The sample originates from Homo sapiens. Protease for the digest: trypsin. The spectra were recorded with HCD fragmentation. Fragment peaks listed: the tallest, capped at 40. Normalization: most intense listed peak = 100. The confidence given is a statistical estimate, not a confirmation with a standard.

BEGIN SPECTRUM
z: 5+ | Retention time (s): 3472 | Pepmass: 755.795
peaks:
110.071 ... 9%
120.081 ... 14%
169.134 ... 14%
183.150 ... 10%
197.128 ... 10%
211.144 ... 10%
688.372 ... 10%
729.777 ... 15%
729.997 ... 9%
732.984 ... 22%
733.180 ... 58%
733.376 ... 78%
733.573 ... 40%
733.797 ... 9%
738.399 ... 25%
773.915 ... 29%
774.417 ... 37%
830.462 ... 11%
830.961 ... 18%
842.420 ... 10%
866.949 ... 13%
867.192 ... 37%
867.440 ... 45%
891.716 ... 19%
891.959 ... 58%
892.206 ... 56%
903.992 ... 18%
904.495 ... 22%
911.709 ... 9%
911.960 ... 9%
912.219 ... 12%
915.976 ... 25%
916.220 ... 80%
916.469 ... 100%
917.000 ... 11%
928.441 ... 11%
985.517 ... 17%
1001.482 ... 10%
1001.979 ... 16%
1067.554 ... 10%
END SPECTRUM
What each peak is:
* 110.071 = immonium H
* 120.081 = immonium F
* 183.150 = a2
* 211.144 = b2
* 738.399 = y12++
* 773.915 = y13++
* 774.417 = y13++ isotope
* 830.462 = y14++
* 830.961 = y14++ isotope
* 903.992 = y15++
* 904.495 = y15++ isotope
* 985.517 = y16++
Candidate: IPVVFRLQEGYDHSYYFIATFITDHIRHHAK selected as M+1
Reliability: about even, 60%
Could also be: something unlisted - about even, 40%